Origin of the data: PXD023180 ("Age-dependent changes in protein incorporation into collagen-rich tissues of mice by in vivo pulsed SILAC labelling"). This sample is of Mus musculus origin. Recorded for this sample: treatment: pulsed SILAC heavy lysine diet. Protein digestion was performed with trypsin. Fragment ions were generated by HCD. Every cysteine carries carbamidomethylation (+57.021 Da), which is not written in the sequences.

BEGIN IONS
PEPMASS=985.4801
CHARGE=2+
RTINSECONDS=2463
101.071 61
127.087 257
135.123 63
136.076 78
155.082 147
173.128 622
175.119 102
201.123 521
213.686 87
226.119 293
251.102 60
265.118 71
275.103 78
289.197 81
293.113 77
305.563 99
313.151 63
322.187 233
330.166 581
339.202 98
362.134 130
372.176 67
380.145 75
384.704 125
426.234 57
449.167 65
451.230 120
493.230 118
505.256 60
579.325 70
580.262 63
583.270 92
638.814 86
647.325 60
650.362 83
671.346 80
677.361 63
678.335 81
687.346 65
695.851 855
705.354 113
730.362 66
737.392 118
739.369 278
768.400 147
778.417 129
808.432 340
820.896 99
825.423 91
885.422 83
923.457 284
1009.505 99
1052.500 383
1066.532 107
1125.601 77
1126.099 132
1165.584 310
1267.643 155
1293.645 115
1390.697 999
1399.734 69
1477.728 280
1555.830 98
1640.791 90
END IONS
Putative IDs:
  SIEYSPQLEDASAKEFR | 99%
Theoretical neutral mass: 1968.9429 Da; Mass error: +1.4 ppm; Matched intensity: 76%; Backbone bonds with an ion: 15 of 16; Neutral mass: 1968.946 Da; Stretches of unproven order: S1-I2
Peak assignments: 1390.697 = y12, 695.851 = y12^2, 173.128 = a2, 330.166 = b3, 201.123 = b2, 1052.500 = y9, 808.432 = y7, 1165.584 = y10, 226.119 = internal PQ, 923.457 = y8, 1477.728 = y13, 739.369 = y13^2, 322.187 = y2, 362.134 = internal EYS-18, 451.230 = y3, 493.230 = b4, 737.392 = y6, 1293.645 = y11, 175.119 = y1, 820.896 = y14^2, 339.202 = internal PQL, 583.270 = internal PQLED, 1640.791 = y14, 638.814 = y11-17^2, 650.362 = y5, 885.422 = y15^2, 275.103 = internal EY-18, 136.076 = Y immonium, 293.113 = internal EY, 380.145 = internal EYS, 265.118 = internal EY-28, 579.325 = y4, 730.362 = y13-18^2, 580.262 = b5, 313.151 = internal SPQ, 101.071 = Q immonium, 647.325 = y11^2, 251.102 = internal YS, 426.234 = internal SPQL